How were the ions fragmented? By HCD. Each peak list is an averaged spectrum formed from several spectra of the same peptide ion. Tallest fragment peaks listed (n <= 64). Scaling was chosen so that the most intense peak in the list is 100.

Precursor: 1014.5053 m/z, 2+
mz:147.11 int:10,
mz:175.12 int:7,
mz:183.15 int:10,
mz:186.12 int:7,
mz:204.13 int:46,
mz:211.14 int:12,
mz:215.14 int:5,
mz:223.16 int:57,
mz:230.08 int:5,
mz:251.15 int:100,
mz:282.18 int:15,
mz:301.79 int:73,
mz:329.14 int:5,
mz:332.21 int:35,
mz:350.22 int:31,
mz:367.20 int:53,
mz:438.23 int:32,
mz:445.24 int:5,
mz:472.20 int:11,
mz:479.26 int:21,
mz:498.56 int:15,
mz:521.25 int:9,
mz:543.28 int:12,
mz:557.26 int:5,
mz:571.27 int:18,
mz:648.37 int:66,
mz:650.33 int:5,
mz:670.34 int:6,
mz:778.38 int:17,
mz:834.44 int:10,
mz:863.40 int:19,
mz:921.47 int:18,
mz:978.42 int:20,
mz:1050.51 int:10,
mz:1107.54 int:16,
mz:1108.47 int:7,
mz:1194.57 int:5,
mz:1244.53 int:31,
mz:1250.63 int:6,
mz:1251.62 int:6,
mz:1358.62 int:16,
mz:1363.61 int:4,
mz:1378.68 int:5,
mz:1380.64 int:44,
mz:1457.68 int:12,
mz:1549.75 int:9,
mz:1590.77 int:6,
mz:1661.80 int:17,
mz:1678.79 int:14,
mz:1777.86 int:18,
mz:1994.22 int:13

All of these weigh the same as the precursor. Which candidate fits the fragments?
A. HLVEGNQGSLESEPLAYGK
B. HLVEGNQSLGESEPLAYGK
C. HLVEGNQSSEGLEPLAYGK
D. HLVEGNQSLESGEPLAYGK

Option D.

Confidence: 99%
Peak identities: 147.11 (y(1)), 183.15 (internal-PL-CO), 186.12 (y(2)-H2O), 204.13 (y(2)), 211.14 (internal-PL), 223.16 (a(2)), 251.15 (b(2)), 282.18 (internal-PLA), 332.21 (b(3)-H2O), 350.22 (b(3)), 367.20 (y(3)), 438.23 (y(4)), 445.24 (internal-PLAY), 479.26 (b(4)), 648.37 (y(6)), 650.33 (b(6)), 778.38 (b(7)), 834.44 (y(8)), 921.47 (y(9)), 1050.51 (y(10)), 1107.54 (b(10)), 1194.57 (b(11)), 1250.63 (y(12)), 1251.62 (y(12) M+1), 1363.61 (b(13)-NH3), 1378.68 (y(13)), 1380.64 (b(13)), 1549.75 (y(15)), 1590.77 (b(15)), 1661.80 (b(16)), 1678.79 (y(16)), 1777.86 (y(17))